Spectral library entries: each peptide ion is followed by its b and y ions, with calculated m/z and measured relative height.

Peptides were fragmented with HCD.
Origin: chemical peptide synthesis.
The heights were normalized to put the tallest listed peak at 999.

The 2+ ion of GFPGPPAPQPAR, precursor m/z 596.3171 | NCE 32
175.119	20	y1
205.097	10	b2
343.209	40	y3
359.171	10	b4
368.709	60	y7++
417.235	999	y8++
445.746	40	y9++
494.272	280	y10++
568.320	170	y5
639.357	50	y6
736.410	340	y7
833.463	130	y8
890.484	170	y9
987.537	70	y10

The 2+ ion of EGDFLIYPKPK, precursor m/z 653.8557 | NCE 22
244.166	150	y2
302.098	170	b3
449.167	110	b4
469.313	320	y4
503.310	230	y8++
562.251	380	b5
589.334	100	y10++
632.377	999	y5
675.335	240	b6
745.461	669	y6
838.398	100	b7
858.545	220	y7
1005.613	100	y8

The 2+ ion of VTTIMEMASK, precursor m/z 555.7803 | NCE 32
147.113	70	y1
201.123	410	b2
234.145	150	y2
302.171	40	b3
305.182	160	y3
405.198	50	y7++
436.222	220	y4
455.722	20	y8++
565.265	260	y5
696.305	999	y6
809.390	380	y7
910.437	799	y8
1011.485	270	y9

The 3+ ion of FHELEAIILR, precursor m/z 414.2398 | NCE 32
175.119	440	y1
285.135	420	b2
288.203	440	y2
401.287	999	y3
414.177	549	b3
514.371	250	y4
527.261	110	b4
585.408	150	y5
656.304	160	b5
727.341	200	b6

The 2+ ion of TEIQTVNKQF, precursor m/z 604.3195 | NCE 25
166.086	200	y1
231.098	999	b2
294.145	100	y2
344.182	220	b3
422.240	90	y3
432.732	40	y7++
457.751	50	b8++
472.240	160	b4
489.274	180	y8++
521.780	170	b9++
536.283	240	y4
573.288	90	b5
635.351	160	y5
672.356	80	b6
736.399	470	y6
786.399	40	b7
864.457	360	y7
914.494	120	b8
977.541	360	y8
1042.553	200	b9